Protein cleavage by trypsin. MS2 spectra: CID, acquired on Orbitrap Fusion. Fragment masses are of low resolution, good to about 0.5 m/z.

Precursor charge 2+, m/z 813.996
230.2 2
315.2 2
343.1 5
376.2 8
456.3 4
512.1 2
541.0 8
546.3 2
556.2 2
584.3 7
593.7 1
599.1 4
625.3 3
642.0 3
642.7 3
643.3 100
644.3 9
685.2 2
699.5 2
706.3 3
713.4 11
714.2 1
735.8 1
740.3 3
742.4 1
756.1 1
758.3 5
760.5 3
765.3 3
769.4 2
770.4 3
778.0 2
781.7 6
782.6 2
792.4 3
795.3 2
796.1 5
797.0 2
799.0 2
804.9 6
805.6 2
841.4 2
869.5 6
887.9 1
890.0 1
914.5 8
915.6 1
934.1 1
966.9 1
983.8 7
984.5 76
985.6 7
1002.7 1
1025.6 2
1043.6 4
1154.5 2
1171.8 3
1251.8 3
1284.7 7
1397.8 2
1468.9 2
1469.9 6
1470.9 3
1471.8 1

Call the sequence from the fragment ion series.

For the precursor at m/z 813.996 in charge state 2+, the neutral mass is 1625.977 Da.

With water plus a proton (19.018) as the starting point, the y ladder from the C-terminus reads:
y1 376.2: +357.2 = K(+229.16)
y 546.3: +170.1 = tentatively A + V, or G + L/I, order unknown
y 643.3: +97.0 = P
y 758.3: +115.0 = D
y 914.5: +156.2 = tentatively R, or G + V, order unknown
y 1043.6: +129.1 = E
y 1284.7: +241.1 = tentatively L/I + Q, order unknown
Last y ion to whole peptide (MH+): 342.3 = L/I with the terminal +229.16

b series, N-terminal end first, starting from the mass of a proton (1.007):
b1 343.1: +342.1 = L/I with the terminal +229.16
b2 456.3: +113.2 = L/I
b3 584.3: +128.0 = Q
b4 713.4: +129.1 = E
b5 770.4: +57.0 = G
b6 869.5: +99.1 = V
b7 984.5: +115.0 = D
From the end of the b ladder to the whole peptide (MH+, less water): 624.5 = unidentified residues

What the steps support is (tmt)-LLQEGVDP<gap 170.1>K(tmt); they leave the rest open. Any L could be I.

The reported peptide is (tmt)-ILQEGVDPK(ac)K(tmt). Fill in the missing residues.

K(ac) accounts for the 170.1 gap (calc. 170.106).
The whole peptide comes to 1625.976 Da, against 1625.977 measured.

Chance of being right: 99%
Labelled peaks: [(315.2, "a1"), (343.1, "b1"), (376.2, "y1"), (456.3, "b2"), (546.3, "y2"), (584.3, "b3"), (625.3, "y3-H2O"), (643.3, "y3"), (644.3, "y3 13C"), (713.4, "b4"), (714.2, "b4 13C"), (740.3, "y4-H2O"), (758.3, "y4"), (770.4, "b5"), (804.9, "precursor-H2O++"), (869.5, "b6"), (914.5, "y6"), (915.6, "y6 13C"), (984.5, "b7"), (985.6, "b7 13C"), (1043.6, "y7"), (1154.5, "y8-NH3"), (1284.7, "y9")]